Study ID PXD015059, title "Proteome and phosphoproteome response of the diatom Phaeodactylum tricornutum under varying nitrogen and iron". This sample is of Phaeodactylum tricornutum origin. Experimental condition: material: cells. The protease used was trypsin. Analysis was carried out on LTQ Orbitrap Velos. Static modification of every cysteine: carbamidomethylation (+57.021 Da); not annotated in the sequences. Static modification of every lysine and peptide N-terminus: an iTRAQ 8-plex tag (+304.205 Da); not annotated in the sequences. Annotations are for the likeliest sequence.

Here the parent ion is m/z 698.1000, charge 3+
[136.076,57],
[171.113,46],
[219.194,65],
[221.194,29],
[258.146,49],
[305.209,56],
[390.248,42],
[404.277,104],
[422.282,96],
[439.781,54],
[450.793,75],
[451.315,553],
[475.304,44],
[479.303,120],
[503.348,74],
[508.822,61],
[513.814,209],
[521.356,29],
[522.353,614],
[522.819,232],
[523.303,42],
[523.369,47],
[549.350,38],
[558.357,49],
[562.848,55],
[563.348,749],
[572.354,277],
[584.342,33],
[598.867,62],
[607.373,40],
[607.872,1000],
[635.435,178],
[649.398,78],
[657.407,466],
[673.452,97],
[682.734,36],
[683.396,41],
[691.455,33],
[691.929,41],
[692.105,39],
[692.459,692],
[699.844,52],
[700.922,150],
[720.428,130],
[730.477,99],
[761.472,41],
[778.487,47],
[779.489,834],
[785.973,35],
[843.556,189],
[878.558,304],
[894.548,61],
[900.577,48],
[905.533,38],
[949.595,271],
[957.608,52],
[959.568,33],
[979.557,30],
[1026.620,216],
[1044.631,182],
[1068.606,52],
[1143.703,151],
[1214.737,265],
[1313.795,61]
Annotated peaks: [(171.113, "int GL"), (258.146, "int SVA"), (305.209, "whole tag"), (390.248, "y5++"), (404.277, "b1"), (439.781, "y6++"), (451.315, "y1"), (475.304, "y7++"), (503.348, "b2"), (522.353, "y2"), (635.435, "y3"), (673.452, "b4"), (692.459, "y4"), (730.477, "b5"), (761.472, "y5-H2O"), (779.489, "y5"), (843.556, "b6"), (878.558, "y6"), (900.577, "b7"), (949.595, "y7"), (957.608, "b8"), (1026.620, "b9-H2O"), (1044.631, "b9"), (1143.703, "b10"), (1214.737, "b11"), (1313.795, "b12")]
Candidates:
  VVGLGIGGSVAVSGLAK (0.99)
Mods: only the fixed ones; Precursor error: -4.5 ppm; Matched intensity: 53%; Cleavages seen: 15 of 16; Protein match: Uncharacterized protein (PHATRDRAFT_44393, B7FTY3); Position in protein: 175-191; Measured neutral mass: 2091.278 Da; Order not shown by the fragments: G3-L4